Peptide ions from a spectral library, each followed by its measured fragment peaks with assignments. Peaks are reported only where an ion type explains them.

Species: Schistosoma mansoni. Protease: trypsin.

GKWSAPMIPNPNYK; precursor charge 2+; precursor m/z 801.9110
129.103 31 y1-H2O
130.087 3 y1-NH3
136.076 4 imm Y
147.112 4 y1
159.092 16 imm W
169.097 2 b2-NH3
186.124 18 b2
212.103 12 internal PN
229.101 5 internal PM
309.157 3 internal PNP
310.176 2 y2
342.183 2 internal PMI
344.210 3 a3
372.204 9 b3
375.167 3 internal PNY
504.248 5 y4-NH3
512.262 3 b5-H2O
521.272 49 y4
530.274 10 b5
715.341 6 y6-NH3
732.368 100 y6
1073.542 74 y9
1144.586 9 y10
1231.617 10 y11
Certainty: 99%

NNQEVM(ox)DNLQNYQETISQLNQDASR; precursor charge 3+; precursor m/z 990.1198
212.066 1 b2-NH3
216.098 2 y4-NH3 2+
228.134 1 internal NL
229.094 3 b2
230.077 1 internal DN
240.098 1 internal QE-H2O
243.109 2 internal NQ
258.109 3 internal QE
262.151 6 y2
292.129 4 internal YQ
333.188 15 y3
339.165 1 internal QEV-H2O
340.126 4 b3-NH3
357.152 5 b3
357.176 2 internal QEV
372.151 2 internal NQE
406.173 3 internal QNY
448.215 7 y4
469.170 2 b4-NH3
486.196 10 b4
490.194 4 internal M(ox)DNL
568.236 2 b5-NH3
576.274 5 y5
585.263 6 b5
673.289 2 y6-NH3
690.317 26 y6
715.269 2 b6-NH3
732.296 2 b6
803.402 24 y7
847.326 2 b7
914.436 3 y8-NH3
931.458 16 y8
1001.462 5 y9-NH3
1018.491 100 y9
1074.450 4 b9
1131.575 19 y10
1232.619 21 y11
1299.531 2 b11-NH3
1316.551 2 b11
1361.667 14 y12
1489.725 3 y13
Certainty: 99%

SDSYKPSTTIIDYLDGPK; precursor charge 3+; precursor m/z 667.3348
147.113 7 y1
155.082 4 internal GP
203.066 14 b2
223.108 3 internal SY-CO
226.156 6 y2-H2O
229.119 2 internal ID
244.165 14 y2
251.103 6 internal SY
272.088 5 b3-H2O
279.098 4 internal DY
290.098 7 b3
301.187 65 y3
342.204 3 internal IID
387.186 2 internal PSTT
392.183 5 internal IDY
416.214 17 y4
425.167 2 a4
435.153 6 b4-H2O
453.164 2 b4
529.299 13 y5
581.257 3 b5
692.361 45 y6
789.379 6 y7-H2O
807.388 100 y7
848.380 10 b8-H2O
866.394 4 b8
902.455 2 y8-H2O
920.474 82 y8
949.423 24 b9-H2O
967.436 27 b9
1033.557 7 y9
1062.507 4 b10-H2O
1080.522 9 b10
Certainty: 99%

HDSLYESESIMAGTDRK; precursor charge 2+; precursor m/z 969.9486
235.083 6 b2-H2O
253.093 98 b2
303.214 27 y2
322.115 13 b3-H2O
340.125 29 b3
425.214 12 a4
435.199 25 b4-H2O
453.209 30 b4
576.309 15 y5
588.277 11 a5
616.272 27 b5
647.347 18 y6
745.313 18 b6
778.388 27 y7
832.347 8 b7
891.474 6 y8
960.936 11 precursor-H2O 2+
978.503 35 y9
1048.415 6 b9
1107.544 22 y10
1161.505 4 b10
1194.577 79 y11
1292.537 3 b11
1305.600 8 y12-H2O
1323.620 61 y12
1486.687 78 y13
1599.762 22 y14
1686.802 100 y15
1801.839 21 y16
Certainty: 99%